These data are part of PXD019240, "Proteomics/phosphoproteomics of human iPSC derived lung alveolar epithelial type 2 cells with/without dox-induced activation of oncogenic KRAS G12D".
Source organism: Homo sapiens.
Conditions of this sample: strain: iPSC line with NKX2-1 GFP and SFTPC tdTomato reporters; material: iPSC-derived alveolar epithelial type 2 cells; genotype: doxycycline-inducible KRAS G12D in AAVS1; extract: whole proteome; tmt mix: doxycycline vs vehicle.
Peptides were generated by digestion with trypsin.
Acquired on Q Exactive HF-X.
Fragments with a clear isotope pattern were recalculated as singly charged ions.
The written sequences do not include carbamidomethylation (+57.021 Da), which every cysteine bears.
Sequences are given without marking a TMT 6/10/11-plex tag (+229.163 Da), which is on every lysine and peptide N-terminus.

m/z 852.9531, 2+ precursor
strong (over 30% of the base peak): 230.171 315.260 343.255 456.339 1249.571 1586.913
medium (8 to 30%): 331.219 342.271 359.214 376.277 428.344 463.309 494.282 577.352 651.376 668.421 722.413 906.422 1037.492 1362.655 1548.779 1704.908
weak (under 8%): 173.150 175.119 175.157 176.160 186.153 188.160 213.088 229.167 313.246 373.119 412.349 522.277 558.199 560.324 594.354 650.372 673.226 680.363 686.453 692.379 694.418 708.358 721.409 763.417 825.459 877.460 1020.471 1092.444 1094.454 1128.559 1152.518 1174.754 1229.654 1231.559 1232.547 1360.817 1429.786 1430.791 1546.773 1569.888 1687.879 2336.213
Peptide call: IIPDCNADNSK
Conf.: 0.99
Modified residues: only the fixed ones
Molecular formula: C66[13C]8H123N17[15N]2O24S
Monoisotopic mass: 1703.8918 Da
Precursor error: -0.1 ppm
Matched intensity: 67%
Bond coverage: 10 of 10
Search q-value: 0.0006
Protein: Upstream stimulatory factor 2 (USF2, Q15853)
Residues: 261-271
Taxon: Homo sapiens
Order taken from the database: none
Annotated peaks: internal PD (213.088) | cleaved tag (230.171) | a1 (315.260) | b1 (343.255) | internal PDC (373.119) | y1 (376.277) | a2 (428.344) | b2 (456.339) | y2 (463.309) | internal PDCNA (558.199) | y3-NH3 (560.324) | y3 (577.352) | b4 (668.421) | internal PDCNAD (673.226) | y4 (692.379) | y5 (763.417) | y6 (877.460) | y7-NH3 (1020.471) | y7 (1037.492) | b8 (1128.559) | y8 (1152.518) | y9-H2O (1231.559) | y9-NH3 (1232.547) | y9 (1249.571) | y10 (1362.655) | precursor (1704.908)